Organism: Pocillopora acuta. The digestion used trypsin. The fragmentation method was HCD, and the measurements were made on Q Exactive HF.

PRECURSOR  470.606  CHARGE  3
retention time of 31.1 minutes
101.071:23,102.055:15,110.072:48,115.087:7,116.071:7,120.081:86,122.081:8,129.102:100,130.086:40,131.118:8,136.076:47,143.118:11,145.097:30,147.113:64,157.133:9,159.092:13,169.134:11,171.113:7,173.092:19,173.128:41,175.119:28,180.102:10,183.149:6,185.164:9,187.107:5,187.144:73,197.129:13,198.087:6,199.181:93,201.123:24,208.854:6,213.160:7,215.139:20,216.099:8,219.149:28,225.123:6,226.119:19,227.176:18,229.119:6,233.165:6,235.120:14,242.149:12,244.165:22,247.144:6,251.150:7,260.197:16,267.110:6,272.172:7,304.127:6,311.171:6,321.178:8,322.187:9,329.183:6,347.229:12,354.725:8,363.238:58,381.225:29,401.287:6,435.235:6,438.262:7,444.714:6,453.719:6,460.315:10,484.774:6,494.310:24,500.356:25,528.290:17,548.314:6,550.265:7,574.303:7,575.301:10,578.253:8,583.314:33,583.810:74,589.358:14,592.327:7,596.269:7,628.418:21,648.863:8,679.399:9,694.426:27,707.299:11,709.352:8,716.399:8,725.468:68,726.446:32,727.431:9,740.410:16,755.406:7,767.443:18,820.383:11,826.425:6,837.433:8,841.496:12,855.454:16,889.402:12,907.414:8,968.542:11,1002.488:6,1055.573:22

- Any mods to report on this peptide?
  No modification to report.

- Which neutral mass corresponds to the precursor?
  (m/z − 1.00728) × 3 = 1408.796 Da.

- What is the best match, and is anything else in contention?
  IIQSLEHELSLK
ID confidence: firm, 99%

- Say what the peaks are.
  101.071 Q immonium, 102.055 E immonium, 110.072 H immonium, 129.102 y1-H2O, 130.086 y1-NH3, 147.113 y1, 199.181 a2, 227.176 b2, 260.197 y2, 311.171 internal IQS-H2O, 329.183 internal IQS, 347.229 y3, 460.315 y4, 484.774 y8(2+), 528.290 y9(2+), 583.314 y10-H2O(2+), 583.810 y10-NH3(2+), 589.358 y5, 648.863 y11(2+), 855.454 y7, 968.542 y8, 1055.573 y9